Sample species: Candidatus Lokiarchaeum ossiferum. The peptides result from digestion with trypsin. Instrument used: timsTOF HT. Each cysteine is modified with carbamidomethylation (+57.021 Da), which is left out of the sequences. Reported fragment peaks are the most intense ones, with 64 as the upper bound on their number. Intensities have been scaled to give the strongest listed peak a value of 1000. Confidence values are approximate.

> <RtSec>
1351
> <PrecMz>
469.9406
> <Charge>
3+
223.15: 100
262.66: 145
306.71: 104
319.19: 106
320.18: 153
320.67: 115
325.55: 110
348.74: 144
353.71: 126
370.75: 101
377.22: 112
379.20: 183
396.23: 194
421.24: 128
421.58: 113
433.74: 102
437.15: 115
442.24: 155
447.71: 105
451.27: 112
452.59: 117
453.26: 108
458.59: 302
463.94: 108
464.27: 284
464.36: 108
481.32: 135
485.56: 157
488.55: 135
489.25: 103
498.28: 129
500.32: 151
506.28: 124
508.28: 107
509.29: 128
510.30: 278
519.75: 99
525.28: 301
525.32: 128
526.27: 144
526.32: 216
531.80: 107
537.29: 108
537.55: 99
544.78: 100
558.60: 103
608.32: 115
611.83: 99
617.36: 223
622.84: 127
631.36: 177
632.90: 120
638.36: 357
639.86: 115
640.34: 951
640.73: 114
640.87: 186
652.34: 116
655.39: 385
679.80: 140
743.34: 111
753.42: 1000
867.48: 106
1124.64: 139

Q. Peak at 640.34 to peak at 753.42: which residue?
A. gap=113.08; residue=leucine or isoleucine (L/I); residue mass=113.08

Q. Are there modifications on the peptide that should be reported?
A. No reportable modification.

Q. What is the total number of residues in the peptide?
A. The peptide is 11 residues long.

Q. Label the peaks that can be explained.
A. 525.32 is y4, 640.34 is y5 +D, 320.67 is y5++, 753.42 is y6 +L, 377.22 is y6++, 655.39 is b5, 506.28 is b8++ +LDQ, 1124.64 is b9 +L, 631.36 is b10++ +H, 508.28 is y4-NH3, 396.23 is b3-H2O, 510.30 is b4-NH3, 638.36 is b5-NH3, 319.19 is b5-H2O++, 433.74 is b7-NH3++, 622.84 is b10-NH3++, 463.94 is parent-H2O+++, 464.27 is parent-NH3+++

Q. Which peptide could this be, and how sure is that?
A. KREIQLDQLHK
Probability: 99%

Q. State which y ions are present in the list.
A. y4, y5 and y6.

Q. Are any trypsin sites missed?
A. Missed after K1 and R2; count 2.